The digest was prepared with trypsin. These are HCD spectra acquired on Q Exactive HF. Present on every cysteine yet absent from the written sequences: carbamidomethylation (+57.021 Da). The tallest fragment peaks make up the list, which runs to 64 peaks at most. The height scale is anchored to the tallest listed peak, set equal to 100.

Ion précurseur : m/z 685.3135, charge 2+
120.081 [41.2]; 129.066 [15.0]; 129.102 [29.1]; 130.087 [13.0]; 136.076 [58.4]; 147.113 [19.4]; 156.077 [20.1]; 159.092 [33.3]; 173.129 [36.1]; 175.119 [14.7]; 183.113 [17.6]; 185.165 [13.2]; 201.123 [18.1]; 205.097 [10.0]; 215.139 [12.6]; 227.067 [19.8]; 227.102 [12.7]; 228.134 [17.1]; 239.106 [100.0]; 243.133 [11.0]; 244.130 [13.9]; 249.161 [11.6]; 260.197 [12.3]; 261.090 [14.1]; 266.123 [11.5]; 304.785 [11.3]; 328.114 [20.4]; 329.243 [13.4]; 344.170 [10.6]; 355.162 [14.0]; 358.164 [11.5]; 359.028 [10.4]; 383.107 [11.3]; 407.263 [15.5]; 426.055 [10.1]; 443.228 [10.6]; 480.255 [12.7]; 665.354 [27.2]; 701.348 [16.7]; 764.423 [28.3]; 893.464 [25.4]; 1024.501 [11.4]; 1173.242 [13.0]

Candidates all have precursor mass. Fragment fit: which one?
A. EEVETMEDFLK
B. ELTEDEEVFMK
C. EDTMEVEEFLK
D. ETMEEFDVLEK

Best fit: C

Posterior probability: 99%
Matched peaks:
mz,ion
147.113,y1 +K
260.197,y2 +L
407.263,y3 +F
665.354,y5 +EE
764.423,y6 +V
893.464,y7 +E
1024.501,y8 +M
129.102,y1-H2O
130.087,y1-NH3
227.067,b2-H2O
328.114,b3-H2O
358.164,EVE internal
120.081,imm(F)